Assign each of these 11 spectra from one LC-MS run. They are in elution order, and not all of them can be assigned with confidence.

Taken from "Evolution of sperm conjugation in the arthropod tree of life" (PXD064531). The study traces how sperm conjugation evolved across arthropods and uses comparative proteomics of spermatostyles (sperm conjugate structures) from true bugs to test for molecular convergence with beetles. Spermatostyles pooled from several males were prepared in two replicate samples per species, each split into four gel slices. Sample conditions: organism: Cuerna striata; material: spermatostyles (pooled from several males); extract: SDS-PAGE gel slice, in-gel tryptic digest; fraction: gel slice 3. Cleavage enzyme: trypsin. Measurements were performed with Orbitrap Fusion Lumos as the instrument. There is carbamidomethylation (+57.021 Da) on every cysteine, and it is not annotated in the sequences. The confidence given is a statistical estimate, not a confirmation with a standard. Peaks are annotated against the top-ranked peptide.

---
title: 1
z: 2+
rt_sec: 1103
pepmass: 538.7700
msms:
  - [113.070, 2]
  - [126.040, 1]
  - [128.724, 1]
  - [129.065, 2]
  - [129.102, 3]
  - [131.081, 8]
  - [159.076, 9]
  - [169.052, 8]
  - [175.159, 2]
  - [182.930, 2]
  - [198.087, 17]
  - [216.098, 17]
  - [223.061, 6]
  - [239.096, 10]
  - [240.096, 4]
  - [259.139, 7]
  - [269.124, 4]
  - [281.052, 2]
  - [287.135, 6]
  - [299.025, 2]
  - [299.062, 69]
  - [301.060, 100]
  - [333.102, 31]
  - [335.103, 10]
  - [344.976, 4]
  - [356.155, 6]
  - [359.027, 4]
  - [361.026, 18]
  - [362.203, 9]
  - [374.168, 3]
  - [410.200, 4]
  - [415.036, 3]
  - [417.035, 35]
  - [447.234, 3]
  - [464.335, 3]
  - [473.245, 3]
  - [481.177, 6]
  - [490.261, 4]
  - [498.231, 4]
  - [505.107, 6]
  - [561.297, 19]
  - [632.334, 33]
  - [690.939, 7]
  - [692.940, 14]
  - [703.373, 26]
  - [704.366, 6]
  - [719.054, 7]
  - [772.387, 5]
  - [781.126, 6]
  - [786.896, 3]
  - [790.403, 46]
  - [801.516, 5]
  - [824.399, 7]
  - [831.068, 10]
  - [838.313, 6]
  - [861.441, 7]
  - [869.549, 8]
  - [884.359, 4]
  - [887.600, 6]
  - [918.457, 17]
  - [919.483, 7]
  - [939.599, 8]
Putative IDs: unknown

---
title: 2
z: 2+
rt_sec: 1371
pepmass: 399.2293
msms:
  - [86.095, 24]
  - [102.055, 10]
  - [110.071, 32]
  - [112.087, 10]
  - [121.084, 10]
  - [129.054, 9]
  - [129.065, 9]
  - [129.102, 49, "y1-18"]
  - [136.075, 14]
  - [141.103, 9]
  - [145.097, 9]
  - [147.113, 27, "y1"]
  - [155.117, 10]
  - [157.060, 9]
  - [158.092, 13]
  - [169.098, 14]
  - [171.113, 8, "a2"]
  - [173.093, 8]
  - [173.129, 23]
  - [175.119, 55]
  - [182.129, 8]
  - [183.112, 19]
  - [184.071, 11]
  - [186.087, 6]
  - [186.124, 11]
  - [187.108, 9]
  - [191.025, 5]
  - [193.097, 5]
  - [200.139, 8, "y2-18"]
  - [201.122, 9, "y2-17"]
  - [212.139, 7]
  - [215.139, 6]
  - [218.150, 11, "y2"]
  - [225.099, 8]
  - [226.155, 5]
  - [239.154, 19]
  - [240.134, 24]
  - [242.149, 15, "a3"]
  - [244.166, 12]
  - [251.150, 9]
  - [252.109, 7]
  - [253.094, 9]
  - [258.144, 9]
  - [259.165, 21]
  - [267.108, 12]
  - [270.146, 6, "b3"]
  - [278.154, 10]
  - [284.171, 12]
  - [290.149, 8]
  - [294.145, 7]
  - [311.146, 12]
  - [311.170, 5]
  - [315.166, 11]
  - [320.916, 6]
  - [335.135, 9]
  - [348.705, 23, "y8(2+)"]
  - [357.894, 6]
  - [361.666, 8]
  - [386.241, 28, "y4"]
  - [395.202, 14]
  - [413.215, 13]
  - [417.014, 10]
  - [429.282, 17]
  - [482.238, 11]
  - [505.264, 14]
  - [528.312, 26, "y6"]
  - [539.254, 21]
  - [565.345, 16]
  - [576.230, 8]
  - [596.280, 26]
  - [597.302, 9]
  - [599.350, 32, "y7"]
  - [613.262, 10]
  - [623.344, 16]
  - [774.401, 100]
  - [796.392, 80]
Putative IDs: {"TPAAAPAAK": "90%"}
Elemental formula: C35H60N10O11; Monoisotopic mass: 796.4443 Da; Precursor error: -0.3 ppm

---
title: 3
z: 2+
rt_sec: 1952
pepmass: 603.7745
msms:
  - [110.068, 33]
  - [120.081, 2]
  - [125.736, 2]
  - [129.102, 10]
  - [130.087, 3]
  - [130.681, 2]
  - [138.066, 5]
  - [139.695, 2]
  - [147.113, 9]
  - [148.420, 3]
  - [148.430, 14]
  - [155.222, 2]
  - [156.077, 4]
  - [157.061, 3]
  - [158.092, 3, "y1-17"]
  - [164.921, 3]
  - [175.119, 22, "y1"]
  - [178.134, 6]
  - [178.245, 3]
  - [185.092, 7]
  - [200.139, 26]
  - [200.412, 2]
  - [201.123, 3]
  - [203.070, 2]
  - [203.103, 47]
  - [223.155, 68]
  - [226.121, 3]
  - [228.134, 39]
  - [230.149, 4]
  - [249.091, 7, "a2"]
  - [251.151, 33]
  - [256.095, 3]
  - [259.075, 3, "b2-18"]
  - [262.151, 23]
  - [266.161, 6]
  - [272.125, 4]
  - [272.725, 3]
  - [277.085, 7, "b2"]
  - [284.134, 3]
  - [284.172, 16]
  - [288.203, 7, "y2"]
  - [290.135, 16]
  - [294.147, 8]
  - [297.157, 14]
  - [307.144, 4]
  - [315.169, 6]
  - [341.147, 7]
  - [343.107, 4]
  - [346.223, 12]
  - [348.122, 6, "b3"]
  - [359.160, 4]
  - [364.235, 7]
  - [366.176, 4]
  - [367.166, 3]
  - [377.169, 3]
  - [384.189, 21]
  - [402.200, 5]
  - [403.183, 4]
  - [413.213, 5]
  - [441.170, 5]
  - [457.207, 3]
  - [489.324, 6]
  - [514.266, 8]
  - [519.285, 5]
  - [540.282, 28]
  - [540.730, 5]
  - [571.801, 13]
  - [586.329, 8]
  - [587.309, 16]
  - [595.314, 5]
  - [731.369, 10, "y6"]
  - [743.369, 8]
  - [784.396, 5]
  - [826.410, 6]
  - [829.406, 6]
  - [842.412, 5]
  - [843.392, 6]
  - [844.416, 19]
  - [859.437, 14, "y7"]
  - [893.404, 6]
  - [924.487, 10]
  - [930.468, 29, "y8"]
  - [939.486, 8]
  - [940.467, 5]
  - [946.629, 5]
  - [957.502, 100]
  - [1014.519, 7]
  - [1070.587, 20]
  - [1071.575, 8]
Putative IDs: {"M(ox)EAQQDAELR": "75%", "other": "25%"}
Probably co-isolated: HIITTQTEHK, charge 2, m/z 604.33; its peaks: 147.11 [y1] | 251.15 [b2] | 284.17 [y2] | 364.24 [b3] | 413.21 [y3] | 514.27 [y4] | 743.37 [y6] | 844.42 [y7] | 957.50 [y8] | 1070.59 [y9]

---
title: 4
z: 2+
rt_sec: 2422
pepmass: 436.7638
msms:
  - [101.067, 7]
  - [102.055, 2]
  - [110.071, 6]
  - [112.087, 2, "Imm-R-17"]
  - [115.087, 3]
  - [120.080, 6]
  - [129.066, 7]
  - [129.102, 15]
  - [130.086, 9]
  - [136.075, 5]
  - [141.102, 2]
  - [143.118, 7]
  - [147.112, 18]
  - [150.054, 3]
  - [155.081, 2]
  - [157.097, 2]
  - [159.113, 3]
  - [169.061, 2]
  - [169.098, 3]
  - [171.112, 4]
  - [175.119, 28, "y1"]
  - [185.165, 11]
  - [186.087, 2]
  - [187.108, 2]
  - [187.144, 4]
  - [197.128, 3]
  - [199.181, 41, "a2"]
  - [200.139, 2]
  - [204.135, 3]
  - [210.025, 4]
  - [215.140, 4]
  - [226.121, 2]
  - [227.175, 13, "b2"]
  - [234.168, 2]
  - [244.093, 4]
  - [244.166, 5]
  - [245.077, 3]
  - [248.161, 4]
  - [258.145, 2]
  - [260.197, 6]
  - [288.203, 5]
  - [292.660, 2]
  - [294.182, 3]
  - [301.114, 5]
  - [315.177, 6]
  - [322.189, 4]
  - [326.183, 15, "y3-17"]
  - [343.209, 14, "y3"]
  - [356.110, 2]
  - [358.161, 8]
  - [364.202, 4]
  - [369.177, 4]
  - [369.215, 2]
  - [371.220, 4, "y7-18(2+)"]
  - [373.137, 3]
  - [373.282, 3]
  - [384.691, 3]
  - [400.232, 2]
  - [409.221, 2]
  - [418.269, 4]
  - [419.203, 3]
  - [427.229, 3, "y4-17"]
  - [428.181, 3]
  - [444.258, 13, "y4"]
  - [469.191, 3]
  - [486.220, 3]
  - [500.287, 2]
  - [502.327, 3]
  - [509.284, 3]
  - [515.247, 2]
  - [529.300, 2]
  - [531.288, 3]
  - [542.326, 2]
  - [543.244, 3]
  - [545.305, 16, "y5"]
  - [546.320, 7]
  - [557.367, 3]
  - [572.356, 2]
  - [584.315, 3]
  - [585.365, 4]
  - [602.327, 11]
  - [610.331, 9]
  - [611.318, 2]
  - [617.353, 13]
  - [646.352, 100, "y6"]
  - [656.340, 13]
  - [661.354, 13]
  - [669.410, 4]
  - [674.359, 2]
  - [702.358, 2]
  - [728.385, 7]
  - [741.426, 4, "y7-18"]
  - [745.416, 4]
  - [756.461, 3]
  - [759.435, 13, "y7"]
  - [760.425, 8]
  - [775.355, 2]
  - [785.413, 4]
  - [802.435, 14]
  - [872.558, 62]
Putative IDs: {"LLTTTPAR": "95%"}
Elemental formula: C38H69N11O12; Monoisotopic mass: 871.5127 Da; Precursor error: +0.4 ppm
Probably co-isolated: AGQDELIK, charge 2, m/z 437.24; its peaks: 129.07 [b2] | 147.11 [y1] | 260.20 [y2] | 373.28 [y3] | 502.33 [y4] | 617.35 [y5] | 802.44 [y7]

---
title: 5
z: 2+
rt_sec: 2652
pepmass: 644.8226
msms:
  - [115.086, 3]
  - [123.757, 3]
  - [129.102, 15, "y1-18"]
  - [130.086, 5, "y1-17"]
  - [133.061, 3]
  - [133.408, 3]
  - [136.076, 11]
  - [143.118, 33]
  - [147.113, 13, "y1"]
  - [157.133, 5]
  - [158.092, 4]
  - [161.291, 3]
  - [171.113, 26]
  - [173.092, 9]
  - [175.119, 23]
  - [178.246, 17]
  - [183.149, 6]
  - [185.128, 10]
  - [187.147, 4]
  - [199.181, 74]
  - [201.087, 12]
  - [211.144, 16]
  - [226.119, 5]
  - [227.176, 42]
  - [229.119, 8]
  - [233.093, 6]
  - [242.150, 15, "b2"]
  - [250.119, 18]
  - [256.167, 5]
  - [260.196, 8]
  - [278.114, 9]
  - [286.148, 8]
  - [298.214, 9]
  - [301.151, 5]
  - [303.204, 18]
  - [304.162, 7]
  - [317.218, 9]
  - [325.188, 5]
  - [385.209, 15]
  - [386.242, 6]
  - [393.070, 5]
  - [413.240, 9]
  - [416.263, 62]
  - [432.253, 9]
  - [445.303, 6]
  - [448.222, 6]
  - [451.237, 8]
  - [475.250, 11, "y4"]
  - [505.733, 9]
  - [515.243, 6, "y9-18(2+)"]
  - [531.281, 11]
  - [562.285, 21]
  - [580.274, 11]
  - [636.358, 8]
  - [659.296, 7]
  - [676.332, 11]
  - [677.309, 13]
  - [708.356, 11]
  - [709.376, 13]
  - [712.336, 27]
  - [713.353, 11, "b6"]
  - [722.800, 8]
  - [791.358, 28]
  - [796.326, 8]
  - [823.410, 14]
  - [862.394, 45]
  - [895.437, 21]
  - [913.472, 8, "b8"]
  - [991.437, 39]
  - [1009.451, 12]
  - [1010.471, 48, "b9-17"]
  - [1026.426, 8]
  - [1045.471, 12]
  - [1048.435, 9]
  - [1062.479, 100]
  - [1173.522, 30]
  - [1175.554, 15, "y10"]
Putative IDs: {"LQEEVNTVNDK": "45%", "other": "55%"}

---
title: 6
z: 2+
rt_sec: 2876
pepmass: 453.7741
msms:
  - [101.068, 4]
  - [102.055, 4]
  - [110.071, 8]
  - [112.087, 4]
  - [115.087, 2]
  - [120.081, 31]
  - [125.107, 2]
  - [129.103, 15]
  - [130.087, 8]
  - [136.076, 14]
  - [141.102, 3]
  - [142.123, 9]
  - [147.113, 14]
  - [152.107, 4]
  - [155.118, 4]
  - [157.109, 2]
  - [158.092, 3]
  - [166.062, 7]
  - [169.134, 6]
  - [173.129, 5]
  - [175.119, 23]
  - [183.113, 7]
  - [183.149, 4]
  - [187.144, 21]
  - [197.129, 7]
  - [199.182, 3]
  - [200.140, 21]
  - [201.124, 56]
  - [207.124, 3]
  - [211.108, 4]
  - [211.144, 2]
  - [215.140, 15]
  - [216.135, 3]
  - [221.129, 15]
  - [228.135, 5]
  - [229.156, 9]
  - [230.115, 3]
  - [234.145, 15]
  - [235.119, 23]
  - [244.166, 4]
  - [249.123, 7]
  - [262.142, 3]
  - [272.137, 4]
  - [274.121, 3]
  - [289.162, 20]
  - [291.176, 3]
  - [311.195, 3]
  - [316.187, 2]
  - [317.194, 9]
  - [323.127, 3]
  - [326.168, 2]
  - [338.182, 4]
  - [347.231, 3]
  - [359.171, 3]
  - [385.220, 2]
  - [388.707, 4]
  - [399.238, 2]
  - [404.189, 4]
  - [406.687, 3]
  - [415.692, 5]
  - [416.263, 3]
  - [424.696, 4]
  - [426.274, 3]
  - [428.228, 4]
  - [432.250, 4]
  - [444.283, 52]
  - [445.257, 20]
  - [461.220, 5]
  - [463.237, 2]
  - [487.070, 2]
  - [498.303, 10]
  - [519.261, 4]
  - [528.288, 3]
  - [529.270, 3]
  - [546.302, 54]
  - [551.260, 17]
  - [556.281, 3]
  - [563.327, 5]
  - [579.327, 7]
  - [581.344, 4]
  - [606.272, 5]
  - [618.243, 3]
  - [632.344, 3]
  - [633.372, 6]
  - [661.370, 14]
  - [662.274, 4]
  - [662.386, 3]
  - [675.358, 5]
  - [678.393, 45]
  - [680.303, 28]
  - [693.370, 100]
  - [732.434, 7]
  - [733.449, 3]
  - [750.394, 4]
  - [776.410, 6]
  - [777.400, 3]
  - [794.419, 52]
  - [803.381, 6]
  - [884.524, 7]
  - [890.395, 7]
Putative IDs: not identified

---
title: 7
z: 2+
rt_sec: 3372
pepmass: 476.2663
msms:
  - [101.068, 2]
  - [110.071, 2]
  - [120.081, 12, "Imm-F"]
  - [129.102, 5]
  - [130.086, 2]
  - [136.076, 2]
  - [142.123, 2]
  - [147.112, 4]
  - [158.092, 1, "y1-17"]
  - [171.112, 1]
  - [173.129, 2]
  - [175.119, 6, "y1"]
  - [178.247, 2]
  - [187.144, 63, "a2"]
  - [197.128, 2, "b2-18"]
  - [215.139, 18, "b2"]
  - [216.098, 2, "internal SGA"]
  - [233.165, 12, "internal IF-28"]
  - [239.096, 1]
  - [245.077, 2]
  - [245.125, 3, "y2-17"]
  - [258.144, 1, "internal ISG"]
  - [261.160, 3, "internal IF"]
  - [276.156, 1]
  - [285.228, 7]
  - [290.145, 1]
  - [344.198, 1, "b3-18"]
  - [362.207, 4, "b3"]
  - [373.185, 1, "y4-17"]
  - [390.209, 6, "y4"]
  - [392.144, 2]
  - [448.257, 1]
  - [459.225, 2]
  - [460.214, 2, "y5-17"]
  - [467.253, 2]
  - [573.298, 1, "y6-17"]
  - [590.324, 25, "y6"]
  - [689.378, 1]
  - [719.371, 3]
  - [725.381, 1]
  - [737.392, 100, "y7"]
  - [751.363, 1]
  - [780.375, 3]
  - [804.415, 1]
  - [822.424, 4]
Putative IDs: {"TIFISGASR": "80%", "other": "20%"}

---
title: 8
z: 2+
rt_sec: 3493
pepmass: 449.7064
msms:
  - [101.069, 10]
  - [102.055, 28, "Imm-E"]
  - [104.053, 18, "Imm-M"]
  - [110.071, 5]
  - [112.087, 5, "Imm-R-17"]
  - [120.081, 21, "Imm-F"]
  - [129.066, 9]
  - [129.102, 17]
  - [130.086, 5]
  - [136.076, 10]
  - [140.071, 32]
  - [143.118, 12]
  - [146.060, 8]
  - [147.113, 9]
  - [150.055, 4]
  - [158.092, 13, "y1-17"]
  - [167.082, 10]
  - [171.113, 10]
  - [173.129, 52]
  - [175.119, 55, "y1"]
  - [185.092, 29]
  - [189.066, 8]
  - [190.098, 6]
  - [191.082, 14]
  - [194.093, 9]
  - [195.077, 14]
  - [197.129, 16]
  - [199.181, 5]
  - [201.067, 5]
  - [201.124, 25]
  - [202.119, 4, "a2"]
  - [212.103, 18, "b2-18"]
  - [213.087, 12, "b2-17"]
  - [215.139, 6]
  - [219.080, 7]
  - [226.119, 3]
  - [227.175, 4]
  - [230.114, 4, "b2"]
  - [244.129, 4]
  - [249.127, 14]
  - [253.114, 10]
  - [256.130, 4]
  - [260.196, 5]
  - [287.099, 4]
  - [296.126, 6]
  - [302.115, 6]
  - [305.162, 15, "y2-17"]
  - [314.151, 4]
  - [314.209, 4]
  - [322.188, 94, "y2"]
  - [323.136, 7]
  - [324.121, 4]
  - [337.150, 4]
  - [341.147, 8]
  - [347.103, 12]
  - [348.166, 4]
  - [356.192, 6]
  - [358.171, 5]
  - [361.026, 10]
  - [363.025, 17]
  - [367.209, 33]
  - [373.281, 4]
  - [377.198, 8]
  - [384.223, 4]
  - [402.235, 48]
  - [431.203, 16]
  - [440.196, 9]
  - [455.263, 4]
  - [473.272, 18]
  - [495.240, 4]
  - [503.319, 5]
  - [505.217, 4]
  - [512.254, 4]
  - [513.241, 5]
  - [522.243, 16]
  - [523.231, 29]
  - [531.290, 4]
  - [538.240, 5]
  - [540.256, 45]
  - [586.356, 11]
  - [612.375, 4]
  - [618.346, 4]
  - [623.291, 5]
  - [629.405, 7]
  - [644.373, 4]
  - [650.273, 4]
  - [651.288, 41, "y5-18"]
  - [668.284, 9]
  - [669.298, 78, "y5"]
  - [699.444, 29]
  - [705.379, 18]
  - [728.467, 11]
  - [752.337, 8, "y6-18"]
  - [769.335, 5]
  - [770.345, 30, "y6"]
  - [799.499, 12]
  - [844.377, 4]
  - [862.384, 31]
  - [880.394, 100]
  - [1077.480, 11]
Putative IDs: {"QTMSEFR": "50%", "other": "50%"}
Probably co-isolated: SILLAPGTK, charge 2, m/z 450.28; its peaks: 147.11 [y1] | 201.12 [b2] | 314.21 [b3] | 402.24 [y4] | 473.27 [y5] | 586.36 [y6] | 699.44 [y7]

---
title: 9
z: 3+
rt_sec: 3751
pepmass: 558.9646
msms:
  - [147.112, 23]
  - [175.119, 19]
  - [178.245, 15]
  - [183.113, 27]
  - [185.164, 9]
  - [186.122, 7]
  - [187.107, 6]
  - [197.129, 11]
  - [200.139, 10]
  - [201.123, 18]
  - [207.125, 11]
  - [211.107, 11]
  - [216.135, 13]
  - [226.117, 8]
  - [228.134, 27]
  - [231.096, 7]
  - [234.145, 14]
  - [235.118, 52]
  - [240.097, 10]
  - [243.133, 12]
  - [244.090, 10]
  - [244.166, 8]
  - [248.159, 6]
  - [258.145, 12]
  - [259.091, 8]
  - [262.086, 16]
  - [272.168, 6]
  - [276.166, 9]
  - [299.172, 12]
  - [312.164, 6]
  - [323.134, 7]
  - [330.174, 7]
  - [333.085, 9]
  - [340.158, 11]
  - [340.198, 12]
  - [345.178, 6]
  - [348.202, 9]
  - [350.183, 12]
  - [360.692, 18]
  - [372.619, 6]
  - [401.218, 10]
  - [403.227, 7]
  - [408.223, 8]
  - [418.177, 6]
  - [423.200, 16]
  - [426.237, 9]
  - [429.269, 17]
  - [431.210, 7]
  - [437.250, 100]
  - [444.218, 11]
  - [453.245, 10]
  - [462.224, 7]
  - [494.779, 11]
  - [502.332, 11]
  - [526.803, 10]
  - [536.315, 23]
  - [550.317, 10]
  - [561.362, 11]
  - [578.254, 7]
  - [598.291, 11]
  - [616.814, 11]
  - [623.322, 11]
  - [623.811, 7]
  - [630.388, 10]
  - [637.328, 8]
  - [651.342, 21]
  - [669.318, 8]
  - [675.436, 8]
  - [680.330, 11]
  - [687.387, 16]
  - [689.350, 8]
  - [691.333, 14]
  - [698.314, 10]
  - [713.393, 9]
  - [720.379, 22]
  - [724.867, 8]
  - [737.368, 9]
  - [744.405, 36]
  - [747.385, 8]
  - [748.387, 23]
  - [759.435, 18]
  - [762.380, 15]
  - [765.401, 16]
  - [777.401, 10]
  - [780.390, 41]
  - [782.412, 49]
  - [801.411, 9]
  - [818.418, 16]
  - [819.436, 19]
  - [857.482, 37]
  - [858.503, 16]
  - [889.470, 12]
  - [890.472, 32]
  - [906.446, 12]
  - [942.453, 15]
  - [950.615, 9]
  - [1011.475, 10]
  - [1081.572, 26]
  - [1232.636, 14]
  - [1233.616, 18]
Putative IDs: unknown

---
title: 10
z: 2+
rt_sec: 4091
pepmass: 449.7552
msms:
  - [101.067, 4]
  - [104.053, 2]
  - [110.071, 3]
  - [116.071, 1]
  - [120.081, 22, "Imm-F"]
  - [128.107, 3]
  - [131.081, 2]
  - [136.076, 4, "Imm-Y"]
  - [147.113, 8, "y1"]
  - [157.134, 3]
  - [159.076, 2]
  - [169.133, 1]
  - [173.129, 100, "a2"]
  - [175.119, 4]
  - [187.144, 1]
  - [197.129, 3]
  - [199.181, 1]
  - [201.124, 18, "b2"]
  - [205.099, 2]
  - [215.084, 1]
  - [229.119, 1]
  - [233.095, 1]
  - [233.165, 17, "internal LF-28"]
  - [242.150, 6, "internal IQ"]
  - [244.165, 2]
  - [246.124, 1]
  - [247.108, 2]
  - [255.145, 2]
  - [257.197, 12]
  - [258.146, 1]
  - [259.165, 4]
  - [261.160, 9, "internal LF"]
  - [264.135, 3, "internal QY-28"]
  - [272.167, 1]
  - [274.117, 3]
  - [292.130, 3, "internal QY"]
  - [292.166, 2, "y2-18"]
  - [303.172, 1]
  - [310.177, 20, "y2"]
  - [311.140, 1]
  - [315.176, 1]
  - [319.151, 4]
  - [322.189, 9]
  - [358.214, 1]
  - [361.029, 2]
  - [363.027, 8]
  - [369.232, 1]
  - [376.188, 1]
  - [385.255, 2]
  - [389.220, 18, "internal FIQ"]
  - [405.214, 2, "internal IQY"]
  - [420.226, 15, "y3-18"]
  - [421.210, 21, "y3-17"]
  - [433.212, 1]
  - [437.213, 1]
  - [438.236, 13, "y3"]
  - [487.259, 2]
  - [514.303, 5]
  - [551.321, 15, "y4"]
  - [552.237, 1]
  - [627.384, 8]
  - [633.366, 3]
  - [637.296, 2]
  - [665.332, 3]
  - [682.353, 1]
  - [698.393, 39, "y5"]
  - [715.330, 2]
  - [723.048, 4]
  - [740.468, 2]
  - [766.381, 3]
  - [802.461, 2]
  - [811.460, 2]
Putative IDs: {"SLFIQYK": "95%"}
Elemental formula: C44H67N9O11; Monoisotopic mass: 897.4960 Da; Precursor error: -0.2 ppm

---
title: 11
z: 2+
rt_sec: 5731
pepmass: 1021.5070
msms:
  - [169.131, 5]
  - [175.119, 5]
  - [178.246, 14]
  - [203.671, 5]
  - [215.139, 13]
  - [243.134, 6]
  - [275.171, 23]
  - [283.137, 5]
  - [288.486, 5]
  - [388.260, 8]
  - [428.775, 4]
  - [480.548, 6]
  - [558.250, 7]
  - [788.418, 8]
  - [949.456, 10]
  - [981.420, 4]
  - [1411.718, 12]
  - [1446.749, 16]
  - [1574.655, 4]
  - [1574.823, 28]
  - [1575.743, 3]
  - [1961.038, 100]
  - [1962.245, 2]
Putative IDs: unassigned